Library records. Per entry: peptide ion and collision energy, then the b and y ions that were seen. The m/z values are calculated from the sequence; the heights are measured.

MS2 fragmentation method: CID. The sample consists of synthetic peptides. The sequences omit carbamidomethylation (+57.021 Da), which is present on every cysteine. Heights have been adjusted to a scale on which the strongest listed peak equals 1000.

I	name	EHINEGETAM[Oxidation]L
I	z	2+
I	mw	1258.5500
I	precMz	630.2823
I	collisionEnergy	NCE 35
# mass	Relative	annotation
267.109	20	b2
279.137	440	y2
350.174	120	y3
380.193	40	b3
405.175	10	b7(2+)
451.222	370	y4
455.699	20	b8(2+)
491.217	120	b9(2+)
494.236	60	b4
564.735	1000	b10(2+)
565.761	230	y10(2+)
580.265	40	y5
623.278	100	b5
637.286	30	y6
680.300	50	b6
766.329	60	y7
809.342	470	b7
880.372	40	y8
910.390	150	b8
981.427	570	b9
993.456	10	y9
1128.463	50	b10
END

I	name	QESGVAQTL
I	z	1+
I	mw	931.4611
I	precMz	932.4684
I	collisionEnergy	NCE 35
# mass	Relative	annotation
345.140	45	b3
361.208	182	y3
402.162	45	b4
432.245	159	y4
501.230	523	b5
531.314	45	y5
572.267	500	b6
588.335	182	y6
675.367	886	y7
700.326	1000	b7
801.374	977	b8
804.410	45	y8
END

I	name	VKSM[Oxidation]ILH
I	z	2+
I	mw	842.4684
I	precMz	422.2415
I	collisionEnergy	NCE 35
# mass	Relative	annotation
156.077	270	y1
228.171	230	b2
269.161	50	y2
315.203	20	b3
344.707	40	b6(2+)
372.707	370	y6(2+)
382.245	70	y3
462.238	20	b4
529.280	40	y4
575.322	30	b5
616.312	1000	y5
688.406	300	b6
744.407	20	y6
END

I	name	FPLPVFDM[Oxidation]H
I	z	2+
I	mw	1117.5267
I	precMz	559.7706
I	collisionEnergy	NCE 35
# mass	Relative	annotation
245.128	280	b2
283.107	50	y4(2+)
303.112	320	y2
332.642	20	y5(2+)
358.213	220	b3
381.168	70	y6(2+)
437.710	370	y7(2+)
486.236	130	y8(2+)
554.334	80	b5
565.208	20	y4
664.276	70	y5
701.402	20	b6
761.329	1000	y6
816.429	210	b7
874.413	230	y7
963.464	290	b8
971.466	20	y8
END